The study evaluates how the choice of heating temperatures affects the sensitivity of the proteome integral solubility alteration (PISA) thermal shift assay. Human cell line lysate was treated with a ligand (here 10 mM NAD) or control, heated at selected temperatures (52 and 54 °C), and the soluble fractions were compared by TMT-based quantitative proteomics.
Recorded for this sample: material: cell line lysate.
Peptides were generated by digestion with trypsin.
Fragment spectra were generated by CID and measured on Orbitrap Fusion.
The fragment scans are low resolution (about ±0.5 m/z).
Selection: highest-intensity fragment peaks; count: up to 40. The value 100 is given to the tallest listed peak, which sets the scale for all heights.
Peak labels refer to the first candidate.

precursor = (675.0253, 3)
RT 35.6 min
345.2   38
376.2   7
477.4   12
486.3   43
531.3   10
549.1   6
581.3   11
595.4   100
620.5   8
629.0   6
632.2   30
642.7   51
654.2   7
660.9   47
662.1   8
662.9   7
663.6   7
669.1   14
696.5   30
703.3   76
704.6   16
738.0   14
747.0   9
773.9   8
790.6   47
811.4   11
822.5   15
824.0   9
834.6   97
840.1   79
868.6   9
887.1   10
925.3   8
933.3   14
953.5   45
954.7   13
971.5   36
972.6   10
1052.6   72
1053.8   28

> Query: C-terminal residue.
The residue is arginine (R).

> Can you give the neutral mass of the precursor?
2022.054 Da, found by subtracting 1.00728 from the m/z and multiplying the difference by 3.

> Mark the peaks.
[(345.2, "y3"), (477.4, "y9-H2O^2+ or b6^2+"), (486.3, "y9^2+"), (531.3, "y5"), (595.4, "b8^2+"), (620.5, "b3"), (632.2, "y6"), (660.9, "b9^2+"), (669.1, "parent-H2O^3+"), (696.5, "b10^2+"), (703.3, "y7"), (738.0, "b11-H2O^2+"), (747.0, "b11^2+"), (790.6, "b5"), (834.6, "y8"), (840.1, "b13^2+"), (868.6, "b14^2+"), (925.3, "b15^2+"), (953.5, "b6"), (954.7, "b6 M+1"), (971.5, "y9"), (972.6, "y9 M+1"), (1052.6, "b7"), (1053.8, "b7 M+1")]

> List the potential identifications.
* [TMT6plex]-NIYGLYVHMATADGLR	near certain, 99%

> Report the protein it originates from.
Neutral alpha-glucosidase AB (GANAB, Q14697), residues 573 to 588.

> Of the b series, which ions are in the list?
b3, b5, b6, b7, b8, b9, b10, b11, b13, b14 and b15.

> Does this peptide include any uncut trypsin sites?
No site was missed.